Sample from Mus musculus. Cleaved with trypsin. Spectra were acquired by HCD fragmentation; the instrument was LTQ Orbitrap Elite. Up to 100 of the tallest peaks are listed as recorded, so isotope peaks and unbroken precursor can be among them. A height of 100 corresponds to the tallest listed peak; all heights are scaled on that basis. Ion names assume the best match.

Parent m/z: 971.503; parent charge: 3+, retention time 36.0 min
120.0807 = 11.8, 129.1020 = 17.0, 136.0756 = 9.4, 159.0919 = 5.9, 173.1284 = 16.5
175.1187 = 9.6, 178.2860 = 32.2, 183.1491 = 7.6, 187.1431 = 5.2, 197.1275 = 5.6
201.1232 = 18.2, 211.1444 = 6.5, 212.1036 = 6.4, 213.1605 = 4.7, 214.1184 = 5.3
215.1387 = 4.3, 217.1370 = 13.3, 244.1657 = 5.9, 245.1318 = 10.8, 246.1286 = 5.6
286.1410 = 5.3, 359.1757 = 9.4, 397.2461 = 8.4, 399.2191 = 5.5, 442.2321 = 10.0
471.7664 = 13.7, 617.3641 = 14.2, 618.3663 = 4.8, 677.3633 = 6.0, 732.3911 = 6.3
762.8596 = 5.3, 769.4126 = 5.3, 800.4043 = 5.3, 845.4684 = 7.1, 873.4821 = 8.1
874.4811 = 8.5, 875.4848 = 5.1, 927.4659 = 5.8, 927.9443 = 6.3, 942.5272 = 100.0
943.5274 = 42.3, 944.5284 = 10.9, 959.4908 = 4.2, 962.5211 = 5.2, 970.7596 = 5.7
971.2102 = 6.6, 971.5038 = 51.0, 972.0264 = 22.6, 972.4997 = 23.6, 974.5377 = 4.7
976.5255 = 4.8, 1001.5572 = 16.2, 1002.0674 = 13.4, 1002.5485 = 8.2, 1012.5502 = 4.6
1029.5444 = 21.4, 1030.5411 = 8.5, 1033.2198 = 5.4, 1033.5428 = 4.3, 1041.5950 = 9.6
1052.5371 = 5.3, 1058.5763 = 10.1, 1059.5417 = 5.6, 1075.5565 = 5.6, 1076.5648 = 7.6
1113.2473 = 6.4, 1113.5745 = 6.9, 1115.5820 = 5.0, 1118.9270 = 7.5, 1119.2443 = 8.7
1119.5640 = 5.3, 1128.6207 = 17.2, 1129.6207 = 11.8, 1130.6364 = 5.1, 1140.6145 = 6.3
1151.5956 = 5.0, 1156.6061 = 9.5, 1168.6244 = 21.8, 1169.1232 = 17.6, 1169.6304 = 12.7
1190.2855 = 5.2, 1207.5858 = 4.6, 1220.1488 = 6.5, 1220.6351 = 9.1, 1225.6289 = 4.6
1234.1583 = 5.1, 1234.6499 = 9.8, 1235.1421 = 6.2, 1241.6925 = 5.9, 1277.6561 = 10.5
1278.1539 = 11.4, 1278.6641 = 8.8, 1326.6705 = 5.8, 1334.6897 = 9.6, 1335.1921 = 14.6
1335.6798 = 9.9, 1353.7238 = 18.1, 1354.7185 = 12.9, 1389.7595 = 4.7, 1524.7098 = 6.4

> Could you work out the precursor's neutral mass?
It comes to 2911.487 Da, via (m/z − 1.00728) × 3.

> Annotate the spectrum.
175.12 -> y1 | 617.36 -> y5 | 732.39 -> y6 | 845.47 -> y7 | 942.53 -> y8 | 471.77 -> y8(2+) | 1041.60 -> y9 | 1128.62 -> y10 | 1241.69 -> y11 | 1001.56 -> y17(2+) | 1058.58 -> y18(2+) | 1168.62 -> y20(2+) | 1234.16 -> y21(2+) | 1277.66 -> y22(2+) | 1334.69 -> y23(2+) | 245.13 -> b2 | 359.18 -> b3 | 1524.71 -> b13 | 762.86 -> b13(2+) | 1225.63 -> y21-NH3(2+) | 927.94 -> b16-NH3(2+) | 217.14 -> a2 | 971.50 -> prec(3+) | 173.13 -> int(LS-CO) | 183.15 -> int(PL-CO) | 197.13 -> int(VP) | 201.12 -> int(LS) | 211.14 -> int(PL) | 212.10 -> int(NP) | 397.25 -> int(LSVP) | 120.08 -> imm F | 136.08 -> imm Y | 618.37 -> y5+i | 943.53 -> y8+i | 944.53 -> y8+2i | 1002.07 -> y17(2+)+i | 1129.62 -> y10+i | 1169.12 -> y20(2+)+i | 1169.63 -> y20(2+)+2i | 1234.65 -> y21(2+)+i | 1235.14 -> y21(2+)+2i | 1278.15 -> y22(2+)+i | 1278.66 -> y22(2+)+2i | 1335.19 -> y23(2+)+i

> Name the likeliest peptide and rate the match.
MLNSMGYNPNRVFFLSVPLDSILER
Estimated probability: 99%
Alternative assignments: none

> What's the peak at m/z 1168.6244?
m/z 1168.6244 is labelled y20(2+), which refers to the last 20 residues (GYNPNRVFFLSVPLDSILER), charge 2+.

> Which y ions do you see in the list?
y1, y5, y6, y7, y8, y9, y10, y11, y17, y18, y20, y21, y22 and y23.